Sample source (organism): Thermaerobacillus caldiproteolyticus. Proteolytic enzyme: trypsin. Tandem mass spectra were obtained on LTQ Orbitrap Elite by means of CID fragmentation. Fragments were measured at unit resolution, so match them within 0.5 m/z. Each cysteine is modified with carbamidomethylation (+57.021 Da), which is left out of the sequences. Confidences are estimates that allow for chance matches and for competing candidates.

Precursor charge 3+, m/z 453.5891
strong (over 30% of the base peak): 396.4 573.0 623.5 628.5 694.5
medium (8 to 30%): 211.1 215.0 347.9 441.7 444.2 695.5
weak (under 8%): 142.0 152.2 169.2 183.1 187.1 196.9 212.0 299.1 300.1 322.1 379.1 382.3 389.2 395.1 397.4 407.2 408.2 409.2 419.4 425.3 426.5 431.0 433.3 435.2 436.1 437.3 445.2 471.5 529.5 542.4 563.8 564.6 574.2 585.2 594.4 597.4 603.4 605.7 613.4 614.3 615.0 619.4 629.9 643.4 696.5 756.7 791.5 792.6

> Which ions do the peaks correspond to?
a2 = 187.1, b2 = 215.0, y4 = 471.5, y10++ = 529.5, y11-H2O++ = 563.8, y11++ = 573.0, y12++ = 623.5, y6 = 643.4

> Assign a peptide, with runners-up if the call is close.
  LTSDGELTAPVKK 99%